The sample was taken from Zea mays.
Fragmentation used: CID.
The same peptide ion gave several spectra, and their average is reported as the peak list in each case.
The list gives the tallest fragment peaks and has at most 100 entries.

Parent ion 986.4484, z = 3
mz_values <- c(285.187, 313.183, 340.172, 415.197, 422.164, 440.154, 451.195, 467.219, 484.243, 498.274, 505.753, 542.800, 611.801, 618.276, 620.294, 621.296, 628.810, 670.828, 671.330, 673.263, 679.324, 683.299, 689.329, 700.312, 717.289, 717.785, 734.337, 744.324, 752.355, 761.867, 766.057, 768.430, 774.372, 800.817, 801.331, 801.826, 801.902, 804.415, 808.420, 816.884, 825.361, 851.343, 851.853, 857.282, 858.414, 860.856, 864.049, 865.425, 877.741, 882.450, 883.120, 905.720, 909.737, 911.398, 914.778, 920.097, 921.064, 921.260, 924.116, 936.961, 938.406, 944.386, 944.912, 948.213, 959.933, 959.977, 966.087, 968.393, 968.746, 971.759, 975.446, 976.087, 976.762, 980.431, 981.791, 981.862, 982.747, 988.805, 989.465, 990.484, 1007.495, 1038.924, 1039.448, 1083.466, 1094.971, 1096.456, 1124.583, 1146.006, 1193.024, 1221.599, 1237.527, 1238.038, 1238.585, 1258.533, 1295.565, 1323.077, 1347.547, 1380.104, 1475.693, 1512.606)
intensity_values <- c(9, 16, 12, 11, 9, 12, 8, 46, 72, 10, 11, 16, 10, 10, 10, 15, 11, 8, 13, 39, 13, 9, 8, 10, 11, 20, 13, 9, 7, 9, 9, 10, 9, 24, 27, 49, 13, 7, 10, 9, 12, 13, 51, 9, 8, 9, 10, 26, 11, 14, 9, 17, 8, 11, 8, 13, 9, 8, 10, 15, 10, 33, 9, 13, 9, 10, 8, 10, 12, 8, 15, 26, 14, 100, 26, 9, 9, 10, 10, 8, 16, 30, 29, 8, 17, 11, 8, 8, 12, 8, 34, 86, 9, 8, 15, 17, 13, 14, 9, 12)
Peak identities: 285.187 = a3, 313.183 = b3, 467.219 = b5-NH3, 484.243 = b5, 673.263 = y10 2+, 752.355 = b8-NH3, 800.817 = y13 2+, 801.331 = y13 2+ 13C, 801.826 = y13 2+ 13C2, 851.343 = y14 2+, 865.425 = b9-NH3, 882.450 = b9, 944.386 = y15 2+, 980.431 = p-H2O 3+, 1094.971 = y18 2+, 1237.527 = y21 2+, 1238.038 = y21 2+ 13C, 1238.585 = b12-H2O, 1323.077 = y23 2+
Best match: QALGNPSTLSTWTPASPDC[Carbamidomethyl]C[Carbamidomethyl]SWDHLR
Assignment confidence: 90%
Calculated mass: 2956.3232 Da; Bond coverage: 8 of 25; Residues whose order the peaks leave open: Q1-L3, G4-N5, P6-T8, S10-T11, P14-S16, P17-R26